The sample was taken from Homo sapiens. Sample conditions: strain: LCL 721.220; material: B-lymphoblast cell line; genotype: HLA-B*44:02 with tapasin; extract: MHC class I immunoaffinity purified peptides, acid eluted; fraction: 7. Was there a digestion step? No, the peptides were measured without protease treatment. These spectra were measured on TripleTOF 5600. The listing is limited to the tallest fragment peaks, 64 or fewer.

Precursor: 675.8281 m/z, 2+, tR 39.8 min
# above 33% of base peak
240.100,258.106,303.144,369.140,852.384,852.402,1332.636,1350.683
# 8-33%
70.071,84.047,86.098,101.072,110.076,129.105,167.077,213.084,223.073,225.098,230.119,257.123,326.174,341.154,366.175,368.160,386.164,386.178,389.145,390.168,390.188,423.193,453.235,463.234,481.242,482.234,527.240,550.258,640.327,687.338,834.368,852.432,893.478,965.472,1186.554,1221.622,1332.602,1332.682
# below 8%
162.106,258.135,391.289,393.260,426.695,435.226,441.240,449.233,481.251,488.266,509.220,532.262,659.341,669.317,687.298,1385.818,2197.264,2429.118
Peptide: QEQLPDLHSHF
Estimated confidence: secure, 99%
Chemical formula: C60H87N17O19
Calculated monoisotopic mass: 1349.6364 Da
Share of listed intensity explained: 45%
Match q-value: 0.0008
From protein: Rab GTPase-activating protein 1-like (RABGAP1L, Q5R372)
Organism: Homo sapiens
Matched peaks: 369.140 = b3-NH3, 852.402 = y7, 303.144 = y2, 240.100 = b2-H2O, 258.106 = b2, 101.072 = a1, 481.242 = b8(2+), 225.098 = internal HS, 368.160 = b3-H2O, 640.327 = y5, 86.098 = imm L/I, 527.240 = y4, 386.164 = b3, 550.258 = internal PDLHS, 482.234 = b4-NH3, 965.472 = y8, 366.175 = internal DLH, 509.220 = y4-H2O